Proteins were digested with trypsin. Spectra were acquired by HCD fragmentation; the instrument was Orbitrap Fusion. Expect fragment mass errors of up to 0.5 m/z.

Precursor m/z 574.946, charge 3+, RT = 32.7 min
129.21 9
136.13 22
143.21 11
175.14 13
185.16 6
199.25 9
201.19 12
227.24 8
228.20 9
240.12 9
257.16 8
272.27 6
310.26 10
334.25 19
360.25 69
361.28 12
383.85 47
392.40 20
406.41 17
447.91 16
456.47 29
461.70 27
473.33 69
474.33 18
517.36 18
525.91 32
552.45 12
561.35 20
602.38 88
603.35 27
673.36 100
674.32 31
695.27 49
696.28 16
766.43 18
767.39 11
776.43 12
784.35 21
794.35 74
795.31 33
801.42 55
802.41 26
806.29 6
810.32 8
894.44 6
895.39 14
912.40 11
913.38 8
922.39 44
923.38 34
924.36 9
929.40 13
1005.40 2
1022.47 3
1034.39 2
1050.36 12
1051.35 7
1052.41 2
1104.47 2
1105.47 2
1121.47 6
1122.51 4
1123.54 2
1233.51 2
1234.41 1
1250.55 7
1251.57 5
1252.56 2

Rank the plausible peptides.
YDREMVQQAELGQR - very strong

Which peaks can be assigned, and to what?
136.13 → Y immonium
175.14 → y1
360.25 → y3
361.28 → y3 isotope
392.40 → y7-H2O^2+
456.47 → y8-H2O^2+
461.70 → b7^2+
473.33 → y4
474.33 → y4 isotope
525.91 → b8^2+
552.45 → b9-H2O^2+
561.35 → b9^2+
602.38 → y5
603.35 → y5 isotope
673.36 → y6
674.32 → y6 isotope
695.27 → b5
696.28 → b5 isotope
776.43 → b6-H2O
784.35 → y7-NH3
794.35 → b6
795.31 → b6 isotope
801.42 → y7
802.41 → y7 isotope
894.44 → a7
912.40 → y8-NH3
913.38 → y8-NH3 isotope
922.39 → b7
929.40 → y8
1022.47 → a8
1050.36 → b8
1051.35 → b8 isotope
1104.47 → b9-NH3
1121.47 → b9
1122.51 → b9 isotope
1233.51 → b10-NH3
1234.41 → b10-NH3 isotope
1250.55 → b10
1251.57 → b10 isotope